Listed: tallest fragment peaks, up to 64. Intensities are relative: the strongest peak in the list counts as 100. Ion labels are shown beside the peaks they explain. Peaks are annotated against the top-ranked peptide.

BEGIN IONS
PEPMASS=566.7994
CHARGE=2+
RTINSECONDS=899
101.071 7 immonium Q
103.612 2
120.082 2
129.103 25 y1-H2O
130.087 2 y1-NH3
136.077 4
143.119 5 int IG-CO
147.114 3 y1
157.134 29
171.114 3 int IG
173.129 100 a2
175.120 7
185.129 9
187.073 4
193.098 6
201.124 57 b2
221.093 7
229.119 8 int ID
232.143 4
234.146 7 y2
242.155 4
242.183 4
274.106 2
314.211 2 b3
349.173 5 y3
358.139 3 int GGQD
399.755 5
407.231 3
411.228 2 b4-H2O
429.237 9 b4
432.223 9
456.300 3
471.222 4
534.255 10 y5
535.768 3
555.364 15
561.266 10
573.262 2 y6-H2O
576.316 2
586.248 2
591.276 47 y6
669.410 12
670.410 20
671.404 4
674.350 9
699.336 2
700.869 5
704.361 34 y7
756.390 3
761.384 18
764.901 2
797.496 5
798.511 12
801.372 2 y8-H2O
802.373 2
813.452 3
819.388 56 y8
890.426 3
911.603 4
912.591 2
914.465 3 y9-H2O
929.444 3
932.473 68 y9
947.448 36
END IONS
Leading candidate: TVIDIGGQDSK, probability 99%
Modified residues: none | Molecular formula: C47H81N13O19 | Theoretical neutral mass: 1131.5772 Da | Precursor mass error: +6.2 ppm | Share of listed intensity explained: 62% | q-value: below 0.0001 | Protein: Activator of (R)-2-hydroxyglutaryl-CoA dehydratase (DEACI_1857, A0A8S0WNB9)
Further peaks fit a co-eluting peptide: ALGESLEAEGR, charge 2, m/z 566.29; its peaks: y1 175.120, b2 185.129, y2 232.143, y4 432.223, y5 561.266, y6 674.350, y7 761.384, y8 890.426, y9 947.448

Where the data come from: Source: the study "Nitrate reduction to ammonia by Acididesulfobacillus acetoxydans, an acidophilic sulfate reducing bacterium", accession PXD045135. Organism(s): Acididesulfobacillus acetoxydans. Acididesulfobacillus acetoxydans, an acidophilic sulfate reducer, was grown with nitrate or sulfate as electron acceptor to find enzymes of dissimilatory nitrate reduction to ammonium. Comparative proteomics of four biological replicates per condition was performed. Conditions of this sample: strain: DSM 29876; material: cells; medium: anoxic basal medium with glycerol and yeast extract; time: mid-exponential phase; treatment: sulfate as electron acceptor (20 mM sulfate). The proteins underwent trypsin digestion. MS2 spectra: HCD, acquired on Orbitrap Exploris 480.